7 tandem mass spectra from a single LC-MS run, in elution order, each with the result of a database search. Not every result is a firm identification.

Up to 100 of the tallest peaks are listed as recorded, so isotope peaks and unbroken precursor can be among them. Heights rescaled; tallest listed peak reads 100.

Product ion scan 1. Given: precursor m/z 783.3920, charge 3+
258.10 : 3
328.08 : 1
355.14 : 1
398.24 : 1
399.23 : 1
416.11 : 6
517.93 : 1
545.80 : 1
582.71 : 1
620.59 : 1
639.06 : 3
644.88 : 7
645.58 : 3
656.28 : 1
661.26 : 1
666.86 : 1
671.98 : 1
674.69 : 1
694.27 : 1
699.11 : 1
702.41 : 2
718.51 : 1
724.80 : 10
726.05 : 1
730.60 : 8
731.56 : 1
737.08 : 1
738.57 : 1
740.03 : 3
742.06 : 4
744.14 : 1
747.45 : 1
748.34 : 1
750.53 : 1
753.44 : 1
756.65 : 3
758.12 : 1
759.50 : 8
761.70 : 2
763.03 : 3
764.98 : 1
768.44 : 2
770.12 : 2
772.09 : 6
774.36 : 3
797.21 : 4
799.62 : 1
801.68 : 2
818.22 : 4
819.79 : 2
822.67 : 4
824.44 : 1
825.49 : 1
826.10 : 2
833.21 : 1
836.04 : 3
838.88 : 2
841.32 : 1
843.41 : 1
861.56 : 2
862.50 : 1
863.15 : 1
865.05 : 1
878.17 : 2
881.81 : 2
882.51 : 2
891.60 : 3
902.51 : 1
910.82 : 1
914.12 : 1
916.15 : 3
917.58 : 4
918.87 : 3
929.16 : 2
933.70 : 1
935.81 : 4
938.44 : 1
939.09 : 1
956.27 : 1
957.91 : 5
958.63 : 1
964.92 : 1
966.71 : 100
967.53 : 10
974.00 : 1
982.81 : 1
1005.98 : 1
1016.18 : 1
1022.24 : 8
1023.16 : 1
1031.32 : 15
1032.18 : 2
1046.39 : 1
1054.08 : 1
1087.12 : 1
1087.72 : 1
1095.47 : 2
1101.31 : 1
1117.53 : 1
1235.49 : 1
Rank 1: ASQEPNQN(deam)SDLYIQNEKQIK, 35%; alternatively ASQEPNQNSDLYIQNEKQIK as its M+1 isotope, 25%; alternatively ASQEPNQ(deam)NSDLYIQNEKQIK, 10%; alternatively ASQEPN(deam)QNSDLYIQNEKQIK, 10%; alternatively anything else, 20%
The 1 Da shift has two readings: isotope or deamidation.
Peaks accounted for, assuming the first:
645.58	y5
759.50	y6
740.03	y12(2+)
966.71	y16(2+)
1031.32	y17(2+)
416.11	b4
724.80	y18-18(3+)

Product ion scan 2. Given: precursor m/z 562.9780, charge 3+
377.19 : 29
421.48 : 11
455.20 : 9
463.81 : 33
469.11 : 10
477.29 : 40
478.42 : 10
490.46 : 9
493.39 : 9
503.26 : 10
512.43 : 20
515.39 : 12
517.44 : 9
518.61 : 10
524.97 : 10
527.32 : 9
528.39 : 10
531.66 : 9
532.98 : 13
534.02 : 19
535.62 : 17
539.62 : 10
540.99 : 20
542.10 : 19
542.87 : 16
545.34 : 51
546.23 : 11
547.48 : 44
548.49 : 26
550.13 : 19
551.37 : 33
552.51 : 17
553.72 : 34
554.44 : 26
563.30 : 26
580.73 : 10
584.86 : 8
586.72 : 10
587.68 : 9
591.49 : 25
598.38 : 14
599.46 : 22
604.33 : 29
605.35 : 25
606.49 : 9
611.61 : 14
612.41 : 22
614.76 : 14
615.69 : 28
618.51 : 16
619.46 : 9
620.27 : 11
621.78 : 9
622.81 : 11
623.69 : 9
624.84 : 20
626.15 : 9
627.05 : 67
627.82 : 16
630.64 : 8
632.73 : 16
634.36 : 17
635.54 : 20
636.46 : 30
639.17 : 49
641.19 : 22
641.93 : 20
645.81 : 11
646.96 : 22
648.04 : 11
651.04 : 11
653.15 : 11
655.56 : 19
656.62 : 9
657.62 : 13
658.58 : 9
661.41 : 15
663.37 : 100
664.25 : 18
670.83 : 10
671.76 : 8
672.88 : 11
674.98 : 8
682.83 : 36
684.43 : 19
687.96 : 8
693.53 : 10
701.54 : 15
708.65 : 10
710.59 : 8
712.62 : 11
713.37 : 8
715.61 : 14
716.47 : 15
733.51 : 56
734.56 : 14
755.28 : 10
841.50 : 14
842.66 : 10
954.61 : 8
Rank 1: LKDLENQIQN(deam)LTTR, 20%; alternatively LKDLENQIQ(deam)NLTTR, 10%; alternatively anything else, 70%
Peaks accounted for, assuming the first:
377.19	y3
490.46	y4
733.51	y6
713.37	b6
841.50	b7
421.48	b7(2+)
954.61	b8
599.46	b5 or b10(2+)
734.56	y6+i
842.66	b7+i

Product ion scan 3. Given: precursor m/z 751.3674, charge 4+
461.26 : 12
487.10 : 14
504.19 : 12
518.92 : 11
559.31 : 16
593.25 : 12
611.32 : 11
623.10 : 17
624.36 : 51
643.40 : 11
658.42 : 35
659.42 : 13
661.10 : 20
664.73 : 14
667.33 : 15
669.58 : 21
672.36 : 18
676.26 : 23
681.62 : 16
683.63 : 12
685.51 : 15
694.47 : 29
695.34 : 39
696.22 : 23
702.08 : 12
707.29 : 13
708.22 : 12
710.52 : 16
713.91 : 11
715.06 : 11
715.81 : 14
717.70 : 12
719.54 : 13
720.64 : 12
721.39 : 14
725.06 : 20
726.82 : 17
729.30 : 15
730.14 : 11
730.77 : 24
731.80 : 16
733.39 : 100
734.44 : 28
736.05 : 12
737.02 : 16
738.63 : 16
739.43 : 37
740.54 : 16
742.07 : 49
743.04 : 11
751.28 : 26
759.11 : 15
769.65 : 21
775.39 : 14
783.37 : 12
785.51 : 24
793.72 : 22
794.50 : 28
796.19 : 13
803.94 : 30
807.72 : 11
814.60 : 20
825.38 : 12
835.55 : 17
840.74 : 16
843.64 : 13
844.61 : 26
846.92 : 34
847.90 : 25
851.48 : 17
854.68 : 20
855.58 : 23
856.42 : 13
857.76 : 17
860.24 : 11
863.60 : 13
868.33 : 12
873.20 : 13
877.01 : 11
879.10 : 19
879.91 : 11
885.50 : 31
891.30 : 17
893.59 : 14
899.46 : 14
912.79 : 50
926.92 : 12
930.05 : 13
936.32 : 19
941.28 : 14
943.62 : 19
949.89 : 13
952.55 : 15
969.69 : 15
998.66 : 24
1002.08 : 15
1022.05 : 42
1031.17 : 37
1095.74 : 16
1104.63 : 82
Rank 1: AKVSPNSVQAYVM(ox)GEHGDSSFVAYSNIK as its M+1 isotope, 95%
Monoisotopic mass: 3000.4287 Da; Matched intensity: 17%
Peaks accounted for:
461.26	y4
624.36	y5
695.34	y6
794.50	y7
783.37	b8
725.06	b14(2+)
1031.17	b20(2+)
1104.63	b21(2+)
1022.05	b20-18(2+)
696.22	y6+i

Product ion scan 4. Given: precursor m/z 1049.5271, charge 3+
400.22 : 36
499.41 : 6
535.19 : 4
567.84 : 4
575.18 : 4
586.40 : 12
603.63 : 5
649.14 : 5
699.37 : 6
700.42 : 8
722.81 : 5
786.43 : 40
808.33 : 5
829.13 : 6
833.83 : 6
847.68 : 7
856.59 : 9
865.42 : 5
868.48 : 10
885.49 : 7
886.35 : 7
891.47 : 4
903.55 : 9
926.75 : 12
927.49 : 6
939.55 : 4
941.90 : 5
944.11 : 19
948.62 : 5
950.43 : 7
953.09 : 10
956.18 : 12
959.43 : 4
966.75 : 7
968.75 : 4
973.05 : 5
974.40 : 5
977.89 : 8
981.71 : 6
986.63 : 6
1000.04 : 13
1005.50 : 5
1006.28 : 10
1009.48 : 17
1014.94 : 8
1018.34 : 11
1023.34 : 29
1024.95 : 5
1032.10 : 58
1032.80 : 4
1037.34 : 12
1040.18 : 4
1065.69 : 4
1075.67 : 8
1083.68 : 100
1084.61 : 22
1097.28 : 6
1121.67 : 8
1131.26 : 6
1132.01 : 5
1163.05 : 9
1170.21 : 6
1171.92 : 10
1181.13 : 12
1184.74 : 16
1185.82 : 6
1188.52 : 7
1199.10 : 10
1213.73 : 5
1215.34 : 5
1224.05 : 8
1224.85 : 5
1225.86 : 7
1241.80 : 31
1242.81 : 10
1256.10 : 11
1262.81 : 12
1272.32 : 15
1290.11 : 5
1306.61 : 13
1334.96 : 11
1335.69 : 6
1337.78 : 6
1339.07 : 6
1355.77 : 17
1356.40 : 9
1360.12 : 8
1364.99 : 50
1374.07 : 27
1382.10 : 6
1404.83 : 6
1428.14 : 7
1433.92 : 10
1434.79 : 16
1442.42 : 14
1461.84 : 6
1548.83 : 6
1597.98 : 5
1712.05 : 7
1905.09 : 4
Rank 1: YVSQGGGTDAEKLQYSGYGTPTVSISVPQR as its M+1 isotope, 98%
Monoisotopic mass: 3144.5364 Da; Matched intensity: 55%
Peaks accounted for:
400.22	y3
499.41	y4
586.40	y5
699.37	y6
786.43	y7
885.49	y8
986.63	y9
1083.68	y10
1184.74	y11
1241.80	y12
1404.83	y13
1461.84	y14
1548.83	y15
1712.05	y16
856.59	y16(2+)
1199.10	y22(2+)
1334.96	y26(2+)
1442.42	y28(2+)
535.19	b5
865.42	b9
1434.79	b14
1597.98	b15
1905.09	b18
953.09	b18(2+)
981.71	b19(2+)
1032.10	b20(2+)
1131.26	b22(2+)
1224.05	b24(2+)
1374.07	b27(2+)
868.48	y8-17
944.11	b18-18(2+)
1364.99	b27-18(2+)
1306.61	b13 or y25(2+)
1084.61	y10+i
1185.82	y11+i
1242.81	y12+i

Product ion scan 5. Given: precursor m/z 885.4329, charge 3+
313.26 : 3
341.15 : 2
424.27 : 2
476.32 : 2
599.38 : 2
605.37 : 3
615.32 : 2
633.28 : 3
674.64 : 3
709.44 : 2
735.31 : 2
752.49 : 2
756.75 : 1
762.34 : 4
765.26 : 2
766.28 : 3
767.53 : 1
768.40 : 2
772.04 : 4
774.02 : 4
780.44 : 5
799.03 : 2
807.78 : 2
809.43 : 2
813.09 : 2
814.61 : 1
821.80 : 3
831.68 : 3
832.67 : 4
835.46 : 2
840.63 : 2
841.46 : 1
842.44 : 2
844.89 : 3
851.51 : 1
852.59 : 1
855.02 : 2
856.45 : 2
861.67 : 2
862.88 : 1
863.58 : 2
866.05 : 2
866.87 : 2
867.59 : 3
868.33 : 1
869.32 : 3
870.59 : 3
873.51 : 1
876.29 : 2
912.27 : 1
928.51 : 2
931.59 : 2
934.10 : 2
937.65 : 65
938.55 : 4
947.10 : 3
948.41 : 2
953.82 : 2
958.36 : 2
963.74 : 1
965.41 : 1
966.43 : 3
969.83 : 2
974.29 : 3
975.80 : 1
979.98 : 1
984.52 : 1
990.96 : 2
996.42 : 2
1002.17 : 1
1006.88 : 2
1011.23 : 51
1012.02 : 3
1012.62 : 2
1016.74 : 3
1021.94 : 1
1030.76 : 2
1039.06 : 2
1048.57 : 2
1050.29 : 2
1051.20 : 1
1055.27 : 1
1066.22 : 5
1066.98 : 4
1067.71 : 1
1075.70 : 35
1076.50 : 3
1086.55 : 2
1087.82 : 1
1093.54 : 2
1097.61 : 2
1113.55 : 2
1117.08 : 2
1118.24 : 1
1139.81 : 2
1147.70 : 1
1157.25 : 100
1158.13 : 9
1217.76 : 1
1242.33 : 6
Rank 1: GLGIYEFPDDESIDQAATVEKAER as its M+1 isotope, 98%
Monoisotopic mass: 2652.2555 Da; Matched intensity: 60%
Peaks accounted for:
709.44	y13(2+)
774.02	y14(2+)
937.65	y17(2+)
1011.23	y18(2+)
1075.70	y19(2+)
1157.25	y20(2+)
1242.33	y22(2+)
341.15	b4
633.28	b6
780.44	b7
762.34	b7-18

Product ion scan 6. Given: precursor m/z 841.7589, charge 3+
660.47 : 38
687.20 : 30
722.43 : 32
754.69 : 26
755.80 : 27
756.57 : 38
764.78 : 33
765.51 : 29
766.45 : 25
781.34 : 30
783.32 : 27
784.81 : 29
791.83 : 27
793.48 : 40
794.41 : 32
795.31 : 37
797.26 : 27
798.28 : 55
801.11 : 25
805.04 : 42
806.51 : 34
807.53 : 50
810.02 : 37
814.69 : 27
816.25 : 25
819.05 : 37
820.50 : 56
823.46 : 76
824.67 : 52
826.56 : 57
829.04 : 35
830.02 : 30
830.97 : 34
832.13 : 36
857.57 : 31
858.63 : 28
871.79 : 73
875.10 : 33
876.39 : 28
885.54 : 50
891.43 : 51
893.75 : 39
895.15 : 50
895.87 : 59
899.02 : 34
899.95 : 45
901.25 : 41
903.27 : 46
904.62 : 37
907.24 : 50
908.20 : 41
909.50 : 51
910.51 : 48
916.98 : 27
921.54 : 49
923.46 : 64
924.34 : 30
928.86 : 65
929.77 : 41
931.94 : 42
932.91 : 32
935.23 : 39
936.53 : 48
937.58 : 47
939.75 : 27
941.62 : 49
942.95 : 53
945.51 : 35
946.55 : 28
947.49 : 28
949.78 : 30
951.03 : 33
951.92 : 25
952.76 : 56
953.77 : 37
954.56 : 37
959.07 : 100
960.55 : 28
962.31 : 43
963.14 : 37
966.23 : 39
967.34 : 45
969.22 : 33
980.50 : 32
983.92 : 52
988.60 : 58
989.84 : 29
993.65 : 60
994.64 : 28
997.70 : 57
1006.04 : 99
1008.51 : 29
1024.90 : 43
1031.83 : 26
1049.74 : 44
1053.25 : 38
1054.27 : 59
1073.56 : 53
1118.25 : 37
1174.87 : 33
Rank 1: KLEEENAPIDAYGVGEFMLQLR as its M+1 isotope, 95%
Monoisotopic mass: 2521.2523 Da; Matched intensity: 13%
Peaks accounted for:
660.47	y5
807.53	y6
936.53	y7
993.65	y8
806.51	y14(2+)
687.20	b12(2+)
765.51	b14(2+)
931.94	b17(2+)
997.70	b18(2+)
1054.27	b19(2+)
1118.25	b20(2+)
1174.87	b21(2+)
994.64	y8+i

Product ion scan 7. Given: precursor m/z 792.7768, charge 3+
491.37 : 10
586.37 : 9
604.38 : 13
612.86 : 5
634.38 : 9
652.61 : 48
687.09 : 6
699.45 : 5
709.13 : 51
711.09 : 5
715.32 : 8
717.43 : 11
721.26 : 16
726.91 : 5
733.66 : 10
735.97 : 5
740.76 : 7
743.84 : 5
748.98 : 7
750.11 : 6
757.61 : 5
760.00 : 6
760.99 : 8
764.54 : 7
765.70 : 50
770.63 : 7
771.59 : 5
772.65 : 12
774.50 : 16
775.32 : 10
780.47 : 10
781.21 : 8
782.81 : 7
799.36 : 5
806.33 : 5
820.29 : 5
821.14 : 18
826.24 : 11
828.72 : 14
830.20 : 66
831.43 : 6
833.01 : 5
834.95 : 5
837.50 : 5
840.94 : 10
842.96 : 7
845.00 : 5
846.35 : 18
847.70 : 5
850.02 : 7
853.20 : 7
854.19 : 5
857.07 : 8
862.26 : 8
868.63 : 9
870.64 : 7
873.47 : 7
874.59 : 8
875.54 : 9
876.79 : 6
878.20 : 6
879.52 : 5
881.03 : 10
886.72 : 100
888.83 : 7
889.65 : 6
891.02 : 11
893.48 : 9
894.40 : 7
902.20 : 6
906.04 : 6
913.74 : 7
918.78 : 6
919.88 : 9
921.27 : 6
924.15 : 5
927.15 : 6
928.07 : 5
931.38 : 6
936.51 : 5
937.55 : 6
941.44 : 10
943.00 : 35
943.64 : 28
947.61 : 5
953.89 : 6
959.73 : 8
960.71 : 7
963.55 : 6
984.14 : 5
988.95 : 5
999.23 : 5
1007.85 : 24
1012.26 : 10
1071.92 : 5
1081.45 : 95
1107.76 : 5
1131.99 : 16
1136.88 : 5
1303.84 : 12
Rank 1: ITFEILEIIPDDVNQN(deam)FKVK, 45%; alternatively ITFEILEIIPDDVNQNFKVK as its M+1 isotope, 25%; alternatively ITFEILEIIPDDVN(deam)QNFKVK, 10%; alternatively ITFEILEIIPDDVNQ(deam)NFKVK, 10%
The 1 Da shift has two readings: isotope or deamidation.
Peaks accounted for, assuming the first:
764.54	y6
652.61	y11(2+)
709.13	y12(2+)
765.70	y13(2+)
830.20	y14(2+)
886.72	y15(2+)
943.64	y16(2+)
1007.85	y17(2+)
1081.45	y18(2+)
1131.99	y19(2+)
491.37	b4
717.43	b6
846.35	b7
586.37	b5-18
604.38	b5 or y10(2+)

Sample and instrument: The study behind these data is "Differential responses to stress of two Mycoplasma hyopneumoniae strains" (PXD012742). The study covers Mesomycoplasma hyopneumoniae J and Mesomycoplasma hyopneumoniae 7448. Proteolysis: trypsin. Measured on LTQ Orbitrap Elite (CID). Fragment tolerance: 0.5 m/z.